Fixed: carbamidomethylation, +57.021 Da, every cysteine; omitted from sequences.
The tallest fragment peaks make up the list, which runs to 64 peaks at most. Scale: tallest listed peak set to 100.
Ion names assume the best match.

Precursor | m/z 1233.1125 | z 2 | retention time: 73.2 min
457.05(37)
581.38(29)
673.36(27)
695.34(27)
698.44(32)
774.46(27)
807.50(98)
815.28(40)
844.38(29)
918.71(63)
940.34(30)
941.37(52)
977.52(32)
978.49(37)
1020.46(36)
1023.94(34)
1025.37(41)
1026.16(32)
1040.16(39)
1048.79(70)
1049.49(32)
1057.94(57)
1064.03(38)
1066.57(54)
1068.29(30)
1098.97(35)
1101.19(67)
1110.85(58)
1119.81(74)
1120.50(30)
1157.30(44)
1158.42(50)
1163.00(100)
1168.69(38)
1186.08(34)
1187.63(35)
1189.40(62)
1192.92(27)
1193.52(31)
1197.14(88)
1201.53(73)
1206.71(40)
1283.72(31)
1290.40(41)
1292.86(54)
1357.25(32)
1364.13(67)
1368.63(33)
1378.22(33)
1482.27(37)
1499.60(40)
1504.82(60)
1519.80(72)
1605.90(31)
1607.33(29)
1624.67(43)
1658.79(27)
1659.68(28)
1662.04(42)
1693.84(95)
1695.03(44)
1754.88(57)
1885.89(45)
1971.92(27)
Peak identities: y5 (581.38); y7 +LL (807.50); y9 +AV (977.52); y10 +A (1048.79); y11 +A (1119.81); y16 (1605.90); b19 (1658.79); b19 13C (1659.68)
ID: DGSVTAGNASSLNDGAAAVLLM[Oxidation]SAEK
Match confidence: outside chance, 30%
Next best: DGSVTAGNASSINDGAAAVLLM[Oxidation]SAEK, outside chance, 30%

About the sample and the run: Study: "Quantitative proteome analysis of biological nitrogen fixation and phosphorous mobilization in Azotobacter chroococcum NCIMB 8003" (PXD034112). The sample: organism: Azotobacter chroococcum; strain: NCIMB 8003; material: cells. Proteins were digested with trypsin. MS instrument: Orbitrap Fusion | fragmentation: CID. Fragment masses are of low resolution, good to about 0.5 m/z.